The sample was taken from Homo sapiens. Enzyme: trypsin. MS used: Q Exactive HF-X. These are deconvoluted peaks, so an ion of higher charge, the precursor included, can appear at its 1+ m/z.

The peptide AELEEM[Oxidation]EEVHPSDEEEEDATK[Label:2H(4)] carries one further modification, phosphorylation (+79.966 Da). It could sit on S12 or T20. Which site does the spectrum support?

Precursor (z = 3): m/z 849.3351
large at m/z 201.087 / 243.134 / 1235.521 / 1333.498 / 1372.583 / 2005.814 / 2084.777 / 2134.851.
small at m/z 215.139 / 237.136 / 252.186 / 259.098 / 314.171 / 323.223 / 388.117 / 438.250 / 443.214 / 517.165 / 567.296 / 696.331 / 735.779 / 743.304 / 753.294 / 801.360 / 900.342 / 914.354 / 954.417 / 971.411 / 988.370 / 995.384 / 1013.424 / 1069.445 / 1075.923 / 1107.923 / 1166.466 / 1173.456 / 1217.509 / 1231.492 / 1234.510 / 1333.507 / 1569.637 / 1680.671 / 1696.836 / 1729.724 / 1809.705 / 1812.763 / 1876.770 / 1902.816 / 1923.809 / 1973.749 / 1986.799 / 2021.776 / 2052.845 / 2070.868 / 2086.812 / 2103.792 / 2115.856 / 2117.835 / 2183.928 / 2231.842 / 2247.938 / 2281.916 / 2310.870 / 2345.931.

The modification is assigned to S12: AELEEM[Oxidation]EEVHPS[Phospho]DEEEEDATK[Label:2H(4)]. There is a fit between y3+ at 323.223, y8+ at 954.417 and y9+ at 1069.445 and S12, and none between y3+ at 323.223, y8+ at 954.417 and y9+ at 1069.445 and T20.

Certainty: 99%
Explained peaks: 252.186 (y2+ +TK[Label:2H(4)]), 323.223 (y3+ +A), 438.250 (y4+ +D), 567.296 (y5+ +E), 696.331 (y6+ +E), 954.417 (y8+ +EE), 1069.445 (y9+ +D), 1333.498 (y11+ +PS[Phospho]), 735.779 (y12++ +H), 1569.637 (y13+ +V), 914.354 (y15++ +EE), 2103.792 (y17+ +EM[Oxidation]), 2345.931 (y19+ +LE), 1173.456 (y19++), 201.087 (b2+ +AE), 314.171 (b3+ +L), 443.214 (b4+ +E), 1235.521 (y11-H3PO4+), 1372.583 (y12-H3PO4+), 1680.671 (y14-H2O+), 1729.724 (y15-H3PO4+), 1809.705 (y15-H2O+), 1876.770 (y16-H3PO4+), 2005.814 (y17-H3PO4+), 2134.851 (y18-H3PO4+), 1107.923 (y18-H2O++), 2247.938 (y19-H3PO4+), 2281.916 (y19-CH4SO+), 215.139 (internal EL-CO), 237.136 (internal VH), 243.134 (internal EL)